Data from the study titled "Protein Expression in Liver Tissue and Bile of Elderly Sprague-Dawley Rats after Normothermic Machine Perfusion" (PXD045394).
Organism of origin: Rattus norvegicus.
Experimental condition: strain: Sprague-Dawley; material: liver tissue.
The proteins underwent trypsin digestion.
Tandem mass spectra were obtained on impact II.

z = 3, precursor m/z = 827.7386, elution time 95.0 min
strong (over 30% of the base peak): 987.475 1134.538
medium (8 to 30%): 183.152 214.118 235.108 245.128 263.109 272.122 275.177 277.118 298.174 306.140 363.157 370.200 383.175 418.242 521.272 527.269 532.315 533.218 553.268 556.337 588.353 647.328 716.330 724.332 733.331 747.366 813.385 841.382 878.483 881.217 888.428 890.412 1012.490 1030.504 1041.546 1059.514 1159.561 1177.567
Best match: GVGMGMTVPISFAVFPNEDGSLQK (strong)
Calculated mass: 2480.2080 Da | Bond coverage: 10 of 23 | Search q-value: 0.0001 | Source protein: Heme-binding protein 1 (Hebp1, A0A9K3Y6Z3) | Residues: 73-96 | Neutral mass: 2480.194 Da | Stretches of unproven order: G1-G3, M4-M6, T7-V8, P9-S11, A13-V14, N17-E18, G20-K24
Fragment matches:
b3	214.12
SF internal	235.11
FP internal	245.13
TVP internal	298.17
y5	532.32
b6	533.22
y6	647.33
b8	733.33
y8	890.41
y9	987.48
b11-18	1012.49
b11	1030.50
y10	1134.54
b12-18	1159.56
b12	1177.57